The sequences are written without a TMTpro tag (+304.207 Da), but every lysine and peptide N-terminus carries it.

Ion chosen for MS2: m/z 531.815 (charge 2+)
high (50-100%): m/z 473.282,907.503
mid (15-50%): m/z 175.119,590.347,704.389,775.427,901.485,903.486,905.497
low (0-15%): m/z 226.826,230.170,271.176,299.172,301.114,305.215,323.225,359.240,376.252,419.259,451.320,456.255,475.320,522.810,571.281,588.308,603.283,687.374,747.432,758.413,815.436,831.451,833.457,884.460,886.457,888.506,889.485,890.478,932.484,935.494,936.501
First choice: AVDNALR
Match confidence: firm, 99%
Lower-ranked matches: none
Elemental formula: C39[13C]7H80N12[15N]2O14; Calculated monoisotopic mass: 1061.6154 Da; Share of listed intensity explained: 41%; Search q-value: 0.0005; Precursor neutral mass: 1061.615 Da; Order not shown by the fragments: none
What each peak is: 175.119 = y1; 271.176 = y2-NH3; 299.172 = int(NAL); 301.114 = int(DNA); 305.215 = whole tag; 359.240 = y3; 376.252 = b1; 456.255 = y4-NH3; 473.282 = y4; 475.320 = b2; 522.810 = precursor-H2O^2; 571.281 = y5-NH3; 588.308 = y5; 590.347 = b3; 687.374 = y6; 704.389 = b4; 747.432 = a5; 775.427 = b5; 888.506 = b6

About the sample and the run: Digestion of the proteins employed trypsin. Data acquired on Orbitrap Fusion Lumos.